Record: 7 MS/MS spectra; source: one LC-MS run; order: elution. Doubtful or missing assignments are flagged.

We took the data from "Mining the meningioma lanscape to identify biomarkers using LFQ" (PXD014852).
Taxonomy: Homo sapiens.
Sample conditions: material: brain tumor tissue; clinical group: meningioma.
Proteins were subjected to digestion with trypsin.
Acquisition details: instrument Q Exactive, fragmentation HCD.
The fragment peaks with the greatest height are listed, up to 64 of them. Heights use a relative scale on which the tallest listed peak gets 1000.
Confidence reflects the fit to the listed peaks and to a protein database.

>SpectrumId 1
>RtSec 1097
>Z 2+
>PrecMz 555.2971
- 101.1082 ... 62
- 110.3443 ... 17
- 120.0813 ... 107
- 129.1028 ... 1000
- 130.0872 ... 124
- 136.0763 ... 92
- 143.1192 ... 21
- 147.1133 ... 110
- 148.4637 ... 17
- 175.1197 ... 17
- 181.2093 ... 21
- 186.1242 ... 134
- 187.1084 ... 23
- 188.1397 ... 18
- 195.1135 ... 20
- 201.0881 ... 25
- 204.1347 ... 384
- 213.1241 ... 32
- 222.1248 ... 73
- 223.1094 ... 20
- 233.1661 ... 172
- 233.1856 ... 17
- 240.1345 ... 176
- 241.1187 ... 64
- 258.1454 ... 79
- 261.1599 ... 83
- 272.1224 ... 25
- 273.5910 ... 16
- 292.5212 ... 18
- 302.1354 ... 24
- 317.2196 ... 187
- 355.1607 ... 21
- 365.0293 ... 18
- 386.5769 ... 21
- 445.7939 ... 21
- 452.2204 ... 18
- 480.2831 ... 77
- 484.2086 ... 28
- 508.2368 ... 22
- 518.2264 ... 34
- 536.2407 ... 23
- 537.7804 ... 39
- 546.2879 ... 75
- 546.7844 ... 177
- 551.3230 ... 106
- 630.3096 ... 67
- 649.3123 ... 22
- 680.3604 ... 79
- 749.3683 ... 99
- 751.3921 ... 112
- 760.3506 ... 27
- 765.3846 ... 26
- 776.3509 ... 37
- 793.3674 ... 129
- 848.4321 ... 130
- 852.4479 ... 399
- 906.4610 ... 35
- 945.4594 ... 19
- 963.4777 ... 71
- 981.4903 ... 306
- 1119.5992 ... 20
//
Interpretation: KETAEAYLGK (0.99)
PTMs: none | Calculated mass: 1108.5764 Da
What each peak is: 101.1082 is a1 | 129.1028 is y1-H2O | 130.0872 is y1-NH3 | 136.0763 is immonium Y | 147.1133 is y1 | 186.1242 is y2-H2O | 187.1084 is y2-NH3 | 201.0881 is internal-AE | 204.1347 is y2 | 240.1345 is b2-H2O | 241.1187 is b2-NH3 | 258.1454 is b2 | 272.1224 is internal-AEA | 302.1354 is internal-ETA | 317.2196 is y3 | 480.2831 is y4 | 546.2879 is p-H2O(2+) | 546.7844 is p-NH3(2+) | 551.3230 is y5 | 630.3096 is b6 | 680.3604 is y6 | 751.3921 is y7 | 765.3846 is a7 | 776.3509 is b7-NH3 | 793.3674 is b7 | 852.4479 is y8 | 906.4610 is b8 | 945.4594 is b9-H2O | 963.4777 is b9 | 981.4903 is y9

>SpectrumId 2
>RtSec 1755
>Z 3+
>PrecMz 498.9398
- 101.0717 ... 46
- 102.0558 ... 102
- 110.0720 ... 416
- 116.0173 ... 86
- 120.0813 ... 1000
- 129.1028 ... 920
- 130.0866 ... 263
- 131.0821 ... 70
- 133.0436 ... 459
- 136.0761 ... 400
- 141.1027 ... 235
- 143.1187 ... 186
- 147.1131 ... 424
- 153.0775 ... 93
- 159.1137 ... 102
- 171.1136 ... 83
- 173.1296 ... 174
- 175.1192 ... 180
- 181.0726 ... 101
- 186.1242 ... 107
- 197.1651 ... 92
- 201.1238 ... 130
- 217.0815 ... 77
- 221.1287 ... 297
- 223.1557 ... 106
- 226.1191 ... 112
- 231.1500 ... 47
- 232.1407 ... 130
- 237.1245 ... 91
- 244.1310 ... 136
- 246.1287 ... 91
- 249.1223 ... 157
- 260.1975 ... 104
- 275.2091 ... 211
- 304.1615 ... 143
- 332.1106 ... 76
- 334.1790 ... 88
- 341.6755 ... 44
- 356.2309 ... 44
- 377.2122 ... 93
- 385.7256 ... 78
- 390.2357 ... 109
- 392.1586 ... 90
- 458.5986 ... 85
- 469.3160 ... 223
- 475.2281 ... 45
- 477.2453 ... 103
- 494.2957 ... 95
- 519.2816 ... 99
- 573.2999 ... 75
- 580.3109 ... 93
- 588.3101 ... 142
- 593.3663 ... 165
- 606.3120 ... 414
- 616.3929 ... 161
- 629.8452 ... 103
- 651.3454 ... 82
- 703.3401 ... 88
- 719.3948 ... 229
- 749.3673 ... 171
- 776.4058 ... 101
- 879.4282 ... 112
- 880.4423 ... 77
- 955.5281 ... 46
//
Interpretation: [Carbamidomethyl]-KAVLFC[Carbamidomethyl]LSEDKK (0.80); or K[Carbamidomethyl]AVLFC[Carbamidomethyl]LSEDKK (0.05)
What each peak is (best match): 102.0558 is immonium E | 120.0813 is immonium F | 129.1028 is y1-H2O | 130.0866 is y1-NH3 | 133.0436 is immonium C(cam) | 147.1131 is y1 | 186.1242 is b1 | 275.2091 is y2 | 332.1106 is internal-SED | 356.2309 is b3 | 390.2357 is y3 | 469.3160 is b4 | 519.2816 is y4 | 606.3120 is y5 | 616.3929 is b5 | 719.3948 is y6 | 776.4058 is b6 | 879.4282 is y7

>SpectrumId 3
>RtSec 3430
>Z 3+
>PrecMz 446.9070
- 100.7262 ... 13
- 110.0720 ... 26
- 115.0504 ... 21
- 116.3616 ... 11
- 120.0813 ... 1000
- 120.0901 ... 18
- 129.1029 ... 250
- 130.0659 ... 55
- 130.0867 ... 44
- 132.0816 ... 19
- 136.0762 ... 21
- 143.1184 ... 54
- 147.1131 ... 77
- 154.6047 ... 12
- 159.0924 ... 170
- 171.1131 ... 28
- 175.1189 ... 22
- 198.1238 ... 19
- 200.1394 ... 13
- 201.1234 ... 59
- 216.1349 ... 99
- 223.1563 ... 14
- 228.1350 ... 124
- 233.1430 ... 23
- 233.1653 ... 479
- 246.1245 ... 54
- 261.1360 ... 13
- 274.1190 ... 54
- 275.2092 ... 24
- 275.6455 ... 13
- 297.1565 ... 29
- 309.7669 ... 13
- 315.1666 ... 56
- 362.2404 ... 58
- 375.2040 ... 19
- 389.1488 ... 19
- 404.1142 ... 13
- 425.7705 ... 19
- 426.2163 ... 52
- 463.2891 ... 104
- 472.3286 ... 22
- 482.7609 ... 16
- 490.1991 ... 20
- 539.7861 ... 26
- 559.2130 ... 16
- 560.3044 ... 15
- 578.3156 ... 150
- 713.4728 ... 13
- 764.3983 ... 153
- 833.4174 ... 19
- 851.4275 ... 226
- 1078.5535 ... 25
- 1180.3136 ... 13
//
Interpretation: FIGGLSWDTSKK (0.99)
PTMs: none | Calculated mass: 1337.6980 Da
What each peak is: 115.0504 is internal-GG | 120.0813 is immonium F | 129.1029 is y1-H2O | 130.0867 is y1-NH3 | 143.1184 is internal-IG-CO | 147.1131 is y1 | 159.0924 is immonium W | 171.1131 is internal-IG | 198.1238 is internal-SK-H2O | 201.1234 is internal-LS | 216.1349 is internal-SK | 228.1350 is internal-IGG | 233.1653 is a2 | 246.1245 is internal-SW-CO | 274.1190 is internal-SW | 275.2092 is y2 | 315.1666 is internal-GGLS | 362.2404 is y3 | 375.2040 is b4 | 389.1488 is internal-SWD | 426.2163 is y7(2+) | 463.2891 is y4 | 482.7609 is y8(2+) | 539.7861 is y10(2+) | 560.3044 is y5-H2O | 578.3156 is y5 | 764.3983 is y6 | 833.4174 is y7-H2O | 851.4275 is y7 | 1078.5535 is y10

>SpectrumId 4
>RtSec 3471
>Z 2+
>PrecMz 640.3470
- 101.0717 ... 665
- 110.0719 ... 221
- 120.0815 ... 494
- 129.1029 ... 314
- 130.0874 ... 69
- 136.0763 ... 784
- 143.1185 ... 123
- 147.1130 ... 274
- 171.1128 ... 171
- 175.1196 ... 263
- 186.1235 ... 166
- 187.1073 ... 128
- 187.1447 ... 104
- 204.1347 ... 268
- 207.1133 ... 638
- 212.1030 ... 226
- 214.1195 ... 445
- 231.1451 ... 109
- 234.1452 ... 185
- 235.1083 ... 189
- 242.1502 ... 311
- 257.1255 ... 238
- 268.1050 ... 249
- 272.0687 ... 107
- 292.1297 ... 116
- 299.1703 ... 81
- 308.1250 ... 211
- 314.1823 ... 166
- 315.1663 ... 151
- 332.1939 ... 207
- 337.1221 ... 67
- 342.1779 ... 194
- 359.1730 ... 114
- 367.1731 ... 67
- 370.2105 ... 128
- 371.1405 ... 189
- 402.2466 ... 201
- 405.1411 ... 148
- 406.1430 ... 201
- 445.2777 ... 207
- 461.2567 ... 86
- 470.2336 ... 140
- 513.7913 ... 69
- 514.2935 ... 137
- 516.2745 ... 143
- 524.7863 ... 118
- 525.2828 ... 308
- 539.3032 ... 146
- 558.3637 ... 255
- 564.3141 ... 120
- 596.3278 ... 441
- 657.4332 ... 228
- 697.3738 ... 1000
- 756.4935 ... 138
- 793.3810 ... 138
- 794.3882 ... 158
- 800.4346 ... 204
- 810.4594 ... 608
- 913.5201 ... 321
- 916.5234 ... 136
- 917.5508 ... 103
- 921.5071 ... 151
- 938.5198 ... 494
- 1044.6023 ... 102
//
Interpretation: [Carbamyl]-GLQQITGHGGLR (0.80)
What each peak is: 101.0717 is immonium Q | 110.0719 is immonium H | 175.1196 is y1 | 186.1235 is a2 | 214.1195 is b2 | 314.1823 is a3 | 342.1779 is b3 | 370.2105 is internal-LQQ | 402.2466 is y4 | 470.2336 is b4 | 524.7863 is y10-H2O(2+) | 525.2828 is y10-NH3(2+) | 539.3032 is y5 | 596.3278 is y6 | 697.3738 is y7 | 810.4594 is y8 | 938.5198 is y9
Probable co-eluting peptide: AYQC[Carbamidomethyl]VVLLQGK, charge 2, m/z 639.85; its peaks: 147.1130 is y1 | 204.1347 is y2 | 235.1083 is b2 | 332.1939 is y3 | 445.2777 is y4 | 558.3637 is y5 | 657.4332 is y6

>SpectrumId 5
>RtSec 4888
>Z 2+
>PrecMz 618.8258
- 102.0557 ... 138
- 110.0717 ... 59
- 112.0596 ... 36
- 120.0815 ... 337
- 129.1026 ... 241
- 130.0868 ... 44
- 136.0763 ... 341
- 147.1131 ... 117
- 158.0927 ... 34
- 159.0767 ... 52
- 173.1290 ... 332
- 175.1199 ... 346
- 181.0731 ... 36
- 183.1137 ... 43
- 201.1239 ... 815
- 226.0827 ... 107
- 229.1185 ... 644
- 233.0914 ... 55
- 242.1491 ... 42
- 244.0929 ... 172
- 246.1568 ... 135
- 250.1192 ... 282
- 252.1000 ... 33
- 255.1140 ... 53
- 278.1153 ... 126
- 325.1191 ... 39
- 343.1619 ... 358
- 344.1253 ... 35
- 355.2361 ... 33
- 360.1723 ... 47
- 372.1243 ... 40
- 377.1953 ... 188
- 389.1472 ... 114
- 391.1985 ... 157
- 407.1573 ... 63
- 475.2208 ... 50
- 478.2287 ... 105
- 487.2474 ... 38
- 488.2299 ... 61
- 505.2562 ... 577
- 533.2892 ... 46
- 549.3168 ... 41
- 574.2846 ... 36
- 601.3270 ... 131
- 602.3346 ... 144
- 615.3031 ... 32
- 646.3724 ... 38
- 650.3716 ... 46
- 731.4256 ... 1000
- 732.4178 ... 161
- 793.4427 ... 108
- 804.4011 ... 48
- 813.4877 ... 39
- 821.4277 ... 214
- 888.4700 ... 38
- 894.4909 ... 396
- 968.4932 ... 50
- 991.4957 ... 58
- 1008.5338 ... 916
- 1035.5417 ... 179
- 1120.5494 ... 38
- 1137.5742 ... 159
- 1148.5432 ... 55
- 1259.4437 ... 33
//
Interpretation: VENYLIQMAR (0.99)
PTMs: none | Calculated mass: 1235.6332 Da
What each peak is: 102.0557 is immonium E | 136.0763 is immonium Y | 158.0927 is y1-NH3 | 175.1199 is y1 | 201.1239 is a2 | 226.0827 is internal-EN-H2O | 229.1185 is b2 | 242.1491 is internal-IQ | 244.0929 is internal-EN | 246.1568 is y2 | 250.1192 is internal-NY-CO | 278.1153 is internal-NY | 343.1619 is b3 | 355.2361 is internal-LIQ | 360.1723 is y3-NH3 | 377.1953 is y3 | 389.1472 is internal-ENY-H2O | 391.1985 is internal-NYL | 407.1573 is internal-ENY | 487.2474 is y4-H2O | 488.2299 is y4-NH3 | 505.2562 is y4 | 731.4256 is y6 | 894.4909 is y7 | 991.4957 is b8 | 1008.5338 is y8 | 1120.5494 is y9-NH3 | 1137.5742 is y9

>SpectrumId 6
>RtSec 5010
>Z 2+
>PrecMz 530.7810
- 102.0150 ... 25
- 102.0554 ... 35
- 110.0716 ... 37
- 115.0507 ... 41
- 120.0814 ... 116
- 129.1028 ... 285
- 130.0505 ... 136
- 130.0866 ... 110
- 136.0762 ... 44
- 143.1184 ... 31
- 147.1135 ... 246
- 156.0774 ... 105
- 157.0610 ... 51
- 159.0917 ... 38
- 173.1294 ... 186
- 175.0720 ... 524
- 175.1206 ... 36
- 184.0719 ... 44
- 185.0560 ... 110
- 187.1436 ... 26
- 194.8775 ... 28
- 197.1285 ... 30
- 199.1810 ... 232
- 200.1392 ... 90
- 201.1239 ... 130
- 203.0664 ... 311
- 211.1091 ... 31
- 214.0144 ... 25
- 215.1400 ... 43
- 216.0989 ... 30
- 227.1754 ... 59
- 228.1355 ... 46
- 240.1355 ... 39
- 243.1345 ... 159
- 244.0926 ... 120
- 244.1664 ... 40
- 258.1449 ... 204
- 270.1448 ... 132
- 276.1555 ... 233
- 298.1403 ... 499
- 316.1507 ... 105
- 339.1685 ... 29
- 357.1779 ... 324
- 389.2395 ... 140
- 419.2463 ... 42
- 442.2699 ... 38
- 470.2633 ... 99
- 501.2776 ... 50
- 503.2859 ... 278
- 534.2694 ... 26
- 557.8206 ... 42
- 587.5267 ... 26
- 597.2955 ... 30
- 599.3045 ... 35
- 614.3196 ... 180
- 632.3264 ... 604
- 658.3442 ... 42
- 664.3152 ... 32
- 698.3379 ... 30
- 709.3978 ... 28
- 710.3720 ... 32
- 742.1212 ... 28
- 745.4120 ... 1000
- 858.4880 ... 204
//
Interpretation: DSLLENLEK (0.99)
PTMs: none | Calculated mass: 1059.5448 Da
What each peak is: 102.0554 is immonium E | 129.1028 is y1-H2O | 130.0866 is y1-NH3 | 147.1135 is y1 | 173.1294 is internal-SL-CO | 175.0720 is a2 | 185.0560 is b2-H2O | 199.1810 is internal-LL-CO | 200.1392 is internal-NL-CO | 201.1239 is internal-SL | 203.0664 is b2 | 215.1400 is internal-LE-CO | 216.0989 is internal-EN-CO | 227.1754 is internal-LL | 228.1355 is internal-NL | 243.1345 is internal-LE | 244.0926 is internal-EN | 258.1449 is y2-H2O | 276.1555 is y2 | 298.1403 is b3-H2O | 316.1507 is b3 | 339.1685 is internal-LEN-H2O | 357.1779 is internal-LEN | 389.2395 is y3 | 470.2633 is internal-LLEN | 503.2859 is y4 | 614.3196 is y5-H2O | 632.3264 is y5 | 745.4120 is y6 | 858.4880 is y7

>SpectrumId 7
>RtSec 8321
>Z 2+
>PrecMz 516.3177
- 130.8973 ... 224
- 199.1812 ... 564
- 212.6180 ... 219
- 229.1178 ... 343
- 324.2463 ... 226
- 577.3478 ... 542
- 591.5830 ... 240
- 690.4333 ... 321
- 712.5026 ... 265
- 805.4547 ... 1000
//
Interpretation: LLDLVVFGR (0.90)
PTMs: none | Calculated mass: 1030.6175 Da
What each peak is: 199.1812 is a2 | 229.1178 is internal-LD | 577.3478 is y5 | 690.4333 is y6 | 805.4547 is y7